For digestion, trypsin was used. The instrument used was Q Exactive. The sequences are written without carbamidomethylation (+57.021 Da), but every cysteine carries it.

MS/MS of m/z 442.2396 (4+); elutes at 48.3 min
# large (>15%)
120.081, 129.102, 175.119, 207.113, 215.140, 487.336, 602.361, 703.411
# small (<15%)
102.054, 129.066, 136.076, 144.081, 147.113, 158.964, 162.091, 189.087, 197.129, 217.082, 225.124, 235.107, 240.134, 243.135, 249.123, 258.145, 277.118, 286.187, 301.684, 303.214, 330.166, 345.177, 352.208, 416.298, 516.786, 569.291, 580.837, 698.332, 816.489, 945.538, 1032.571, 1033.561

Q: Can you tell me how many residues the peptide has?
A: 15 residues long.

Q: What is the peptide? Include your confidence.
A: SFEIEKSELTDALKR 99%

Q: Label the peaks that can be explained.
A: y1 (175.119); y2 (303.214); y3 (416.298); y4 (487.336); y5 (602.361); y5²⁺ (301.684); y6 (703.411); y6²⁺ (352.208); y7 (816.489); y8 (945.538); y9 (1032.571); y9²⁺ (516.786); y10²⁺ (580.837); b2 (235.107); y2-NH3 (286.187); a2 (207.113); SE-CO internal (189.087); LT-H2O internal (197.129); LT internal (215.140); SE internal (217.082); EI-H2O internal (225.124); EK-H2O internal (240.134); EI internal (243.135); FE-CO internal (249.123); EK internal (258.145); FE internal (277.118); SEL internal (330.166); EKS internal (345.177); E immonium (102.054); F immonium (120.081)

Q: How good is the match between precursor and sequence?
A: Calculated m/z: 442.2387; error: +2.0 ppm.